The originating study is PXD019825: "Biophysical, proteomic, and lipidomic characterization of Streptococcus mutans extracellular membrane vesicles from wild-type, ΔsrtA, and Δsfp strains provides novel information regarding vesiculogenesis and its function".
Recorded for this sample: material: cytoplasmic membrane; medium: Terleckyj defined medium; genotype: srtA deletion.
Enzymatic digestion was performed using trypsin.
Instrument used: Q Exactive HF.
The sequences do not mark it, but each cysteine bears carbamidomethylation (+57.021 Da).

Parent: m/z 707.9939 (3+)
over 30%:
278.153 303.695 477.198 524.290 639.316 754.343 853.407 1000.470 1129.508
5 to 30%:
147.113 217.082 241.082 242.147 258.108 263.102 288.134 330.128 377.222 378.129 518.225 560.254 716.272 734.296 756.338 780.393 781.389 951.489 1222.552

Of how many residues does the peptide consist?
Its length is 18 residues.

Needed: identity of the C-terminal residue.
K = lysine.

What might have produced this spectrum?
GTFTESEIQEFVDDFVMK (prob. 99%)

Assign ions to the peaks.
147.113: y1
217.082: internal ES
242.147: internal IQ
258.108: internal QE
263.102: internal DF
278.153: y2
288.134: b3-H2O
330.128: internal VDD
377.222: y3
378.129: internal DDF
477.198: internal FVDD
518.225: b5-H2O
524.290: y4
639.316: y5
734.296: b7-H2O
754.343: y6
853.407: y7
1000.470: y8
1129.508: y9

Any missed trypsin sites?
Count: 0.

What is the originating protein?
Formate acetyltransferase (pfl, Q59934), residues 289 to 306.

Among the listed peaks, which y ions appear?
y1, y2, y3, y4, y5, y6, y7, y8 and y9.

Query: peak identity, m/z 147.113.
Ion: y1. m/z: 147.113. Corresponds to the last residue (K), charge 1+.